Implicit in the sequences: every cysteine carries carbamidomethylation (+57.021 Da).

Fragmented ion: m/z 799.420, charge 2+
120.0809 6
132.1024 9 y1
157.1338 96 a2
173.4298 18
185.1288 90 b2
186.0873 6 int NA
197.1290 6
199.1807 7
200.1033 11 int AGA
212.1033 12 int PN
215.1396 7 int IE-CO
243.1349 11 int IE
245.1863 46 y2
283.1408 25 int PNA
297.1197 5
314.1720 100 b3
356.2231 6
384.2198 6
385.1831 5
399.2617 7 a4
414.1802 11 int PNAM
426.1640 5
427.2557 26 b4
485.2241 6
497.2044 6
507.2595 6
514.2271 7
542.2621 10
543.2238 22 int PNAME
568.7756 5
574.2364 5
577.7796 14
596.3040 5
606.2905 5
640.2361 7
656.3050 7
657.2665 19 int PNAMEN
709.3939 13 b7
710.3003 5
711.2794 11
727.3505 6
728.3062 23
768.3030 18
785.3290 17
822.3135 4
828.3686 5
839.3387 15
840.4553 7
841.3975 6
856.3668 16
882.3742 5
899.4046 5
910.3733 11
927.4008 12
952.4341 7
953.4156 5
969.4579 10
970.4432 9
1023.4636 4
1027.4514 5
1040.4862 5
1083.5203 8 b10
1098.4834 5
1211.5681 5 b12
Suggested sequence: AIELPNAMENAGAALI
Certainty: very strong
Formula: C69H116N18O23S; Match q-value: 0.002; Order not fixed by the main ion series: A1-I2, P5-A7, M8-N10, A11-G12

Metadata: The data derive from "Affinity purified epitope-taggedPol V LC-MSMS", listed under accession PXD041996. Sample organism: Arabidopsis thaliana. The sample: strain: T87 cell line; material: cultured cells; genotype: stably expressing 3xFLAG-10xHis-NRPE1 and GFP; extract: anti-FLAG affinity purified Pol V complex; medium: JPL3 medium. enzyme=trypsin. Fragmentation was carried out by HCD, with Q Exactive as the instrument.